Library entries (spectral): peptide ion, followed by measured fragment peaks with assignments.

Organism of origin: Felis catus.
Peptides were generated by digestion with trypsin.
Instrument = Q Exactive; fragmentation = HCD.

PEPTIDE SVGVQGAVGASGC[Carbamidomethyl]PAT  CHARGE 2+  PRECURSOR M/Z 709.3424
<pre>
peak 101.07 I=4 [immonium Q]
peak 110.07 I=4
peak 116.07 I=7
peak 129.10 I=24 [internal VG-CO]
peak 133.04 I=12 [immonium C(cam)]
peak 136.08 I=4
peak 141.10 I=30
peak 155.08 I=6
peak 157.10 I=6 [internal VG]
peak 159.11 I=9 [a2]
peak 162.09 I=4
peak 169.10 I=54 [b2-H2O]
peak 173.09 I=12 [y2-H2O]
peak 178.06 I=6
peak 186.09 I=4 [internal QG]
peak 187.11 I=19 [b2]
peak 191.10 I=5 [y2]
peak 232.14 I=8
peak 234.12 I=4
peak 244.13 I=20 [b3]
peak 257.12 I=6 [internal QGA]
peak 270.14 I=42 [y3-H2O]
peak 285.16 I=6 [internal GVQ]
peak 288.16 I=100 [y3]
peak 290.14 I=8
peak 297.16 I=5
peak 305.09 I=5 [internal SGC[Carbamidomethyl]]
peak 311.17 I=4
peak 315.20 I=11 [a4]
peak 321.07 I=4
peak 343.20 I=8 [b4]
peak 356.19 I=7 [internal VQGA]
peak 389.21 I=4
peak 396.18 I=4
peak 413.21 I=5
peak 415.14 I=4
peak 433.15 I=8
peak 436.22 I=4
peak 444.22 I=13
peak 448.18 I=9 [y4]
peak 453.25 I=6 [b5-H2O]
peak 471.26 I=6 [b5]
peak 473.18 I=4
peak 482.23 I=4
peak 493.24 I=5
peak 510.27 I=5 [b6-H2O]
peak 512.28 I=5
peak 557.30 I=5
peak 564.28 I=6
peak 581.30 I=12 [b7-H2O]
peak 599.31 I=8 [b7]
peak 601.24 I=5
peak 656.37 I=5
peak 660.28 I=5
peak 680.38 I=6 [b8-H2O]
peak 698.38 I=7 [b8]
peak 755.43 I=5
peak 808.43 I=5 [b10-H2O]
peak 819.37 I=4 [y9]
peak 826.44 I=6 [b10]
peak 870.47 I=5
peak 1099.56 I=5
peak 1130.52 I=4 [b13]
peak 1169.55 I=6
</pre>
How sure: confident

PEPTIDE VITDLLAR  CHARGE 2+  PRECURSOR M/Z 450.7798
<pre>
peak 101.07 I=2
peak 102.06 I=4
peak 110.07 I=9
peak 115.09 I=2
peak 120.08 I=18
peak 129.07 I=2
peak 129.10 I=16
peak 130.07 I=6
peak 130.09 I=2
peak 136.08 I=24
peak 147.11 I=5
peak 155.08 I=9
peak 158.09 I=2 [y1-NH3]
peak 159.08 I=2
peak 159.09 I=8
peak 170.06 I=2
peak 173.13 I=7
peak 175.12 I=21 [y1]
peak 183.08 I=2
peak 183.15 I=13
peak 185.16 I=89 [a2]
peak 199.18 I=5 [internal LL-CO]
peak 201.12 I=6
peak 211.14 I=3
peak 213.16 I=18 [b2]
peak 215.14 I=5 [internal IT]
peak 217.08 I=2 [internal TD]
peak 225.06 I=2
peak 226.12 I=2
peak 227.18 I=4 [internal LL]
peak 229.13 I=3 [y2-NH3]
peak 246.16 I=9 [y2]
peak 249.16 I=2
peak 250.12 I=2
peak 251.15 I=2
peak 285.09 I=5
peak 288.20 I=2
peak 297.12 I=1
peak 330.17 I=6 [internal ITD]
peak 342.21 I=2 [y3-NH3]
peak 359.24 I=7 [y3]
peak 361.20 I=3
peak 362.03 I=7
peak 363.02 I=6
peak 392.24 I=2 [y7-H2O²⁺]
peak 441.74 I=2
peak 472.32 I=30 [y4]
peak 530.28 I=2
peak 531.79 I=2
peak 532.77 I=2
peak 586.82 I=2
peak 587.35 I=10 [y5]
peak 595.82 I=6
peak 599.38 I=2
peak 644.37 I=2
peak 657.37 I=2
peak 671.37 I=2 [y6-NH3]
peak 688.28 I=3
peak 688.40 I=100 [y6]
peak 690.35 I=15
peak 698.38 I=2
peak 801.48 I=11 [y7]
peak 803.44 I=7
peak 819.45 I=2
</pre>
How sure: confident